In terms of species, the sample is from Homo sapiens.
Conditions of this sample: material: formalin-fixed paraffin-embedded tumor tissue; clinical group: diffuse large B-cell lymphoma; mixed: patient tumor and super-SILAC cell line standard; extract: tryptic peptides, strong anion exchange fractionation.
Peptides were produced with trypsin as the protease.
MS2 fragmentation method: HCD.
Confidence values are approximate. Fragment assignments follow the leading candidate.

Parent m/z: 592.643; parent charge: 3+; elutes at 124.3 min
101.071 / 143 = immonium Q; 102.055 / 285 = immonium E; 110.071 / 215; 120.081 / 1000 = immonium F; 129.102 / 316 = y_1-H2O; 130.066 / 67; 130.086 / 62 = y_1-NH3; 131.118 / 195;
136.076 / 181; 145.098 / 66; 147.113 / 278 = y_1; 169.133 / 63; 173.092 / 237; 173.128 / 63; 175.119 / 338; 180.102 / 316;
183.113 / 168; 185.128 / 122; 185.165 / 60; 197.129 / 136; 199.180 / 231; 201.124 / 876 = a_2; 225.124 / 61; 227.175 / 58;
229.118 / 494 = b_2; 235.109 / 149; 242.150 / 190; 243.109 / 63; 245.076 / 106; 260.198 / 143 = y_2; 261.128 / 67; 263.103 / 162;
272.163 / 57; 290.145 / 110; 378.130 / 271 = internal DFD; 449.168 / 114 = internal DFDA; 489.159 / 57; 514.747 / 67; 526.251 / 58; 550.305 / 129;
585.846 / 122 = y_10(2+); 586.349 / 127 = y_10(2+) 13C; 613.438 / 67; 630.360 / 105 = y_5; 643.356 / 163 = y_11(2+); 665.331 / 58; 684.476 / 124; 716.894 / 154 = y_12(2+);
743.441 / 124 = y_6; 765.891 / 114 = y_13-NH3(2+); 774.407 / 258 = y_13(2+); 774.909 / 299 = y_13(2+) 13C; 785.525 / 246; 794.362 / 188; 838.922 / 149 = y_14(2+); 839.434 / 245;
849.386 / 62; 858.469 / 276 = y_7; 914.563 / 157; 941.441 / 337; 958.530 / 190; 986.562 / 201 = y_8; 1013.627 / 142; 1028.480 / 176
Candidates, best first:
#1 VEDFDALKDIQNQLK (0.99)
Mods: none; Chemical formula: C78H126N20O27; Theoretical neutral mass: 1774.9101 Da; Matched intensity: 51%; Taxon: Homo sapiens; Precursor neutral mass: 1774.907 Da; Order taken from the database: A6-L7, Q11-Q13